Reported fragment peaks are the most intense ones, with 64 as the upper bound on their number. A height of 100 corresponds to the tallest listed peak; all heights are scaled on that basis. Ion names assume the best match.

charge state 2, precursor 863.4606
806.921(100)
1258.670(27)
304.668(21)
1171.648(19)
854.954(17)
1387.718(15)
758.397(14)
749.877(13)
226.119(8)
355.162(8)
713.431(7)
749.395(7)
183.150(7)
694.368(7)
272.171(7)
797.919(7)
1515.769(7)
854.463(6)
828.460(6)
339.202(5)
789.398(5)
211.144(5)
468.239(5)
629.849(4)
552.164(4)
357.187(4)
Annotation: 272.17 [y_2 +PR]; 713.43 [y_7]; 828.46 [y_8 +D]; 1171.65 [y_12]; 1258.67 [y_13 +S]; 629.85 [y_13++]; 1387.72 [y_14 +E]; 694.37 [y_14++]; 1515.77 [y_15 +Q]; 758.40 [y_15++]; 806.92 [y_16++ +P]; 211.14 [b_2 +IP]; 339.20 [b_3 +Q]; 468.24 [b_4 +E]; 749.40 [y_15-H2O++]; 749.88 [y_15-NH3++]; 797.92 [y_16-H2O++]; 183.15 [a_2]; 854.46 [prec-H2O++]; 854.95 [prec-NH3++]; 226.12 [internal PQ]; 355.16 [internal PQE]
Candidate sequences:
1. IPQESGGTKDITGGLPR: almost certain, 99%
Modifications: none; Elemental formula: C73H124N22O26; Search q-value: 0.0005; Neutral mass: 1724.907 Da

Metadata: Protease for the digest: trypsin. Peptides were fragmented with HCD and the spectra were recorded on Q Exactive.